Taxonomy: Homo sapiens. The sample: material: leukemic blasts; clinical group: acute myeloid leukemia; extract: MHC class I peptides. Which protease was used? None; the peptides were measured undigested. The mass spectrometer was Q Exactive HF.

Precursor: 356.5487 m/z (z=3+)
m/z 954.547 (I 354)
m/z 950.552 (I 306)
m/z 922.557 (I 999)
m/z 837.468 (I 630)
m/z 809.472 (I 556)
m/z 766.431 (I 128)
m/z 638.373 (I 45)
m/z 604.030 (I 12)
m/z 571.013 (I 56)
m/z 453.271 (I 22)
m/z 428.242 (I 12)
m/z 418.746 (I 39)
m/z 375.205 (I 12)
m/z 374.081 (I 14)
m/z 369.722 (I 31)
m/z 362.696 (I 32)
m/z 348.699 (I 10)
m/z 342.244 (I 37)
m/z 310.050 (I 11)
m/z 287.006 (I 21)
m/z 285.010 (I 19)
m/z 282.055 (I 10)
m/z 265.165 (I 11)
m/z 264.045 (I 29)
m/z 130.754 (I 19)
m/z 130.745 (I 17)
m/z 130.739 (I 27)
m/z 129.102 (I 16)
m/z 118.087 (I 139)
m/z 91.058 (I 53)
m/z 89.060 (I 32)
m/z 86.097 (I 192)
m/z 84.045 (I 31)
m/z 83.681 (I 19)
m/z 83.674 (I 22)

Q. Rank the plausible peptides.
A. LPRDRQALV
Posterior probability: 0.99
Other possibilities: none in contention

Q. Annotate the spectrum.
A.
y1 118.087
y8 954.547
b5 638.373
b6 766.431
b7 837.468
b8 950.552
b6-NH3²⁺ 375.205
a7 809.472
a8 922.557
Imm-Q-NH3 84.045
Imm-L/I 86.097

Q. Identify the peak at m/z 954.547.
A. The ion y8 accounts for m/z 954.547: the last 8 residues (PRDRQALV), charge 1+.

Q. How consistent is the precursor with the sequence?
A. The m/z calculates to 356.5489, so the error is -0.4 ppm.

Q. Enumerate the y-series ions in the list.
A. y1 and y8.

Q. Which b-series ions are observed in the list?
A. b5, b6, b7 and b8.